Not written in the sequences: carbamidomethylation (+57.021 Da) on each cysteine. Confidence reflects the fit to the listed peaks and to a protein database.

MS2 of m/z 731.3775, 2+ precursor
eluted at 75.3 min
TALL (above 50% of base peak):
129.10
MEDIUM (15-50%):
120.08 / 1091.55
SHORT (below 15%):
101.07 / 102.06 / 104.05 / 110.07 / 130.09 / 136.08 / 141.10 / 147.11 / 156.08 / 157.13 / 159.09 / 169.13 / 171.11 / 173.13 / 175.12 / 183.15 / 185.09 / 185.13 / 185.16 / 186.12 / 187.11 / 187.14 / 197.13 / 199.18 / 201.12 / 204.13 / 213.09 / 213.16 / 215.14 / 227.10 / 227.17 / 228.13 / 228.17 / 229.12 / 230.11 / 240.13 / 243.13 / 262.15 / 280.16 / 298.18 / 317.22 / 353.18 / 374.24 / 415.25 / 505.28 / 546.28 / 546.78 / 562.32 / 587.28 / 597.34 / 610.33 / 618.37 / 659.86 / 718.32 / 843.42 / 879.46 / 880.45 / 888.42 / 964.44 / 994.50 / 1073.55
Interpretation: no confident match

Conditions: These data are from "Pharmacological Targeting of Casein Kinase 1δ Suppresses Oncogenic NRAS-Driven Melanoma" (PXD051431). The sample is from Homo sapiens. The study asks how oncogenic NRAS Q61 mutants are stabilised in melanoma and identifies CK1δ and the deubiquitinase USP46 as regulators. Tandem affinity purification coupled to mass spectrometry was used to find interactors of FLAG-S-tagged NRAS Q61R and USP46, compared with an empty vector control, in melanoma cells. FLAG-S tandem affinity purification (anti-FLAG gel, 3xFLAG elution, S-protein agarose), on-bead reduction, alkylation, trypsin digestion, C18 desalting; EASY-nLC 1200 with Orbitrap mass spectrometer, MaxQuant search against human UniProt. The sample: material: cells; treatment: bait: FLAG-S-USP46; extract: tandem affinity purification (anti-FLAG then S-protein). Protease used: trypsin. The mass spectrometer used was Q Exactive, with HCD as the fragmentation method.